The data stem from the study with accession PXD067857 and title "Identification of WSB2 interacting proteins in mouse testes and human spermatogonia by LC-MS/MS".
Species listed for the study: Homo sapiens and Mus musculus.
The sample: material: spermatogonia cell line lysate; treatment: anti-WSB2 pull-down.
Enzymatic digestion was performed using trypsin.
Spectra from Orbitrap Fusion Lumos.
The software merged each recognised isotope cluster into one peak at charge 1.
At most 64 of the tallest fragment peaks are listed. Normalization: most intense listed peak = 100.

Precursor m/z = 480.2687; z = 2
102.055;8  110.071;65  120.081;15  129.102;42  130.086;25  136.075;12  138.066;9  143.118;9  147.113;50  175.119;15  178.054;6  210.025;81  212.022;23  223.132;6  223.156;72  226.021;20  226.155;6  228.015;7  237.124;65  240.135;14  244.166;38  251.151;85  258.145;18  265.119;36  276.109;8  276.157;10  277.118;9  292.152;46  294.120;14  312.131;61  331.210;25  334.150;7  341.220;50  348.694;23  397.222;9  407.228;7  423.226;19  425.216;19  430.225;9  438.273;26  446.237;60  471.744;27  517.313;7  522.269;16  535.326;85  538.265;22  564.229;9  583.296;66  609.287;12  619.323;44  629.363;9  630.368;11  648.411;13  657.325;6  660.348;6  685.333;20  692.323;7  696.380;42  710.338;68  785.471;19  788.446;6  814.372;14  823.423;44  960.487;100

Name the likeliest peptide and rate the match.
SSHLPPPPK
Reliability: near certain

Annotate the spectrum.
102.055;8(unassigned)  110.071;65(immonium H)  120.081;15(unassigned)  129.102;42(y1-H2O)  130.086;25(y1-NH3)  136.075;12(unassigned)  138.066;9(unassigned)  143.118;9(unassigned)  147.113;50(y1)  175.119;15(unassigned)  178.054;6(unassigned)  210.025;81(unassigned)  212.022;23(unassigned)  223.132;6(unassigned)  223.156;72(unassigned)  226.021;20(unassigned)  226.155;6(y2-H2O)  228.015;7(unassigned)  237.124;65(unassigned)  240.135;14(unassigned)  244.166;38(y2)  251.151;85(unassigned)  258.145;18(unassigned)  265.119;36(unassigned)  276.109;8(unassigned)  276.157;10(unassigned)  277.118;9(unassigned)  292.152;46(unassigned)  294.120;14(b3-H2O)  312.131;61(b3)  331.210;25(unassigned)  334.150;7(unassigned)  341.220;50(y3)  348.694;23(unassigned)  397.222;9(a4)  407.228;7(unassigned)  423.226;19(unassigned)  425.216;19(b4)  430.225;9(unassigned)  438.273;26(y4)  446.237;60(unassigned)  471.744;27(unassigned)  517.313;7(unassigned)  522.269;16(b5)  535.326;85(y5)  538.265;22(unassigned)  564.229;9(unassigned)  583.296;66(unassigned)  609.287;12(unassigned)  619.323;44(b6)  629.363;9(unassigned)  630.368;11(unassigned)  648.411;13(y6)  657.325;6(unassigned)  660.348;6(unassigned)  685.333;20(unassigned)  692.323;7(unassigned)  696.380;42(unassigned)  710.338;68(unassigned)  785.471;19(y7)  788.446;6(unassigned)  814.372;14(unassigned)  823.423;44(unassigned)  960.487;100(unassigned)